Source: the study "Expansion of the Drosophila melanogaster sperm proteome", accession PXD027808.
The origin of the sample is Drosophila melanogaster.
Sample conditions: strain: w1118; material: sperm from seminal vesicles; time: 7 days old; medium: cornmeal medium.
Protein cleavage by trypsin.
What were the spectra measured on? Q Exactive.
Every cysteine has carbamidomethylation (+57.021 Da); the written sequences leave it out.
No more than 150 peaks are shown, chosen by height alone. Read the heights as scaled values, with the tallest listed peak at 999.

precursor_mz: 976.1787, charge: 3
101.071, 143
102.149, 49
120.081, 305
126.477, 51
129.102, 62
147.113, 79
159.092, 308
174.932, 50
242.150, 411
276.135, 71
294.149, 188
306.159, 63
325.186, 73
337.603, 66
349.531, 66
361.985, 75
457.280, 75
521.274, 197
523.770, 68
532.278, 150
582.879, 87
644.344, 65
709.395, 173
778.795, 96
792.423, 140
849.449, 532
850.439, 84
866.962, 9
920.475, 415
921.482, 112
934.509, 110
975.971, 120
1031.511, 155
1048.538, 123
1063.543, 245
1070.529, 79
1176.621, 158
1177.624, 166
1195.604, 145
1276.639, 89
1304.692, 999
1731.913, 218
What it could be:
1) IQLNHTLNELQIQWFQAGSALNLM[+15.9949]K (almost certain, 99%)
Precursor mass error: -1.0 ppm
Intensity explained: 84%
Backbone bonds with an ion: 14 of 24
From protein: Aconitate hydratase, mitochondrial (mAcon2, Q8T4D6)
Residues: 749-773
Ions assigned: 1304.692 is b11+, 849.449 is y8+, 920.475 is y9+, 242.150 is b2+, 159.092 is imm. W, 120.081 is imm. F, 1063.543 is b9+, 1731.913 is b14+, 521.274 is y4+, 294.149 is y2+, 709.395 is b12++, 1177.624 is y11-H2O+, 1176.621 is b10+, 1031.511 is y10-NH3+, 532.278 is b9++, 1195.604 is y11+, 101.071 is imm. Q, 792.423 is y7+, 1048.538 is y10+, 921.482 is y9+ isotope, 934.509 is b8+, 147.113 is y1+, 276.135 is y2-H2O+, 523.770 is b9-NH3++, 644.344 is b11-NH3++, 129.102 is y1-H2O+